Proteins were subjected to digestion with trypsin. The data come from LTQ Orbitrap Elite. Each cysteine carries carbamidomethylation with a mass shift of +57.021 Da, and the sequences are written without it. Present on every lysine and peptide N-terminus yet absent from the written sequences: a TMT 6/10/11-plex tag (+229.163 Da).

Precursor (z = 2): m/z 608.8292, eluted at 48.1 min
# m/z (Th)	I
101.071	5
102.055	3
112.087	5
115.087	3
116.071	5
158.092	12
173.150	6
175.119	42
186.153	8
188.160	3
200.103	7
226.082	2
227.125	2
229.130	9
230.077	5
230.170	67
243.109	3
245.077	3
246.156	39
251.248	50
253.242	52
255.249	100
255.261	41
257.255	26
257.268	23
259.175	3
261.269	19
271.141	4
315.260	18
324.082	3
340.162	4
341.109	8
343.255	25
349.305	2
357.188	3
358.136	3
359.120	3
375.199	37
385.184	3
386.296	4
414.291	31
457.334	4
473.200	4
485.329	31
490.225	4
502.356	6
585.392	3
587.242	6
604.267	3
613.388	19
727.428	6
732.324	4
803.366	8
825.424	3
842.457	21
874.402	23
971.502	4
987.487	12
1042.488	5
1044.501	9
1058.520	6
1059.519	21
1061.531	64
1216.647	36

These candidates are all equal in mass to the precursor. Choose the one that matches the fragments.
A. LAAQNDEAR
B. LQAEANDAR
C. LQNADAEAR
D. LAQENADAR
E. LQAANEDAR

Option A, LAAQNDEAR. How many b and y ions does each candidate match? 15 for A, 5 for B, 7 for C, 7 for D and 9 for E.

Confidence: 99%
Ions assigned:
175.12 y1
246.16 y2
375.20 y3
490.23 y4
604.27 y5
732.32 y6
803.37 y7
874.40 y8
343.26 b1
414.29 b2
485.33 b3
613.39 b4
727.43 b5
842.46 b6
971.50 b7
158.09 y1-NH3
229.13 y2-NH3
357.19 y3-H2O
473.20 y4-NH3
587.24 y5-NH3
825.42 b6-NH3
315.26 a1
386.30 a2
457.33 a3
585.39 a4
1216.65 precursor
271.14 internal-AAQ
341.11 internal-NDE-H2O
358.14 internal-QND
359.12 internal-NDE
385.18 internal-AAQN
101.07 immonium Q
102.06 immonium E
112.09 immonium R-NH3
230.17 tag ion